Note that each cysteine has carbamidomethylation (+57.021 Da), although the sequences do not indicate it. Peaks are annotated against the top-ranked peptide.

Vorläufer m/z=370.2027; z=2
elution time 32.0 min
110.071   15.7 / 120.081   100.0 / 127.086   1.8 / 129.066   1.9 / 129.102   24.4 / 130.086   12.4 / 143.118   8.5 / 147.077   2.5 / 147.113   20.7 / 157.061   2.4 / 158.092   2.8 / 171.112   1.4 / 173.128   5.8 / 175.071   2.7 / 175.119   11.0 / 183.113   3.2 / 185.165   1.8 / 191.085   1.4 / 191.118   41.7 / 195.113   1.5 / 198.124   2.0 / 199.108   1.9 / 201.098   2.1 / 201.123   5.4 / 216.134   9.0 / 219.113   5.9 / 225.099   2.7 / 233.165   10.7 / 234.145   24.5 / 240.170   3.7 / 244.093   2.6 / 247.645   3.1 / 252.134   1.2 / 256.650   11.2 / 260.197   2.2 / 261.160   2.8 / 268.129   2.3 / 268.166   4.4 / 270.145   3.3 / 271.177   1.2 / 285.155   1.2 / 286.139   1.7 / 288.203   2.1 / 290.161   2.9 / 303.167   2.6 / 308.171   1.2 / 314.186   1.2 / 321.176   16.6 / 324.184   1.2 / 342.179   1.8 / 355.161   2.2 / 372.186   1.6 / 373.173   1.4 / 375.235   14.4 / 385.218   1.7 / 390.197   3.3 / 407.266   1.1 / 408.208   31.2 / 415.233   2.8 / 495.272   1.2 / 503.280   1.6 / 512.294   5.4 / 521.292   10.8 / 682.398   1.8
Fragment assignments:
120.081  Imm-F
129.102  y1-18
130.086  y1-17
147.077  int(SS-28)
147.113  y1
157.061  int(SS-18)
173.128  int(IS-28)
175.071  int(SS)
183.113  int(IS-18)
191.118  a2
201.123  int(IS)
216.134  y2-18
219.113  b2
233.165  int(FI-28)
234.145  y2
261.160  int(FI)
303.167  y3-18
314.186  b3-18
321.176  y3
390.197  y4-18
408.208  y4
503.280  y5-18
521.292  y5
Shortlist:
1. AFISSSK: almost certain
Monoisotopic mass: 738.3912 Da | Error: -0.5 ppm | Cleavages seen: 5 of 6 | Measured neutral mass: 738.391 Da | Order not shown by the fragments: A1-F2

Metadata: Experimental condition: run type: standard. Fragmentation mode: HCD. No biological sample was used; the peptides were synthesised.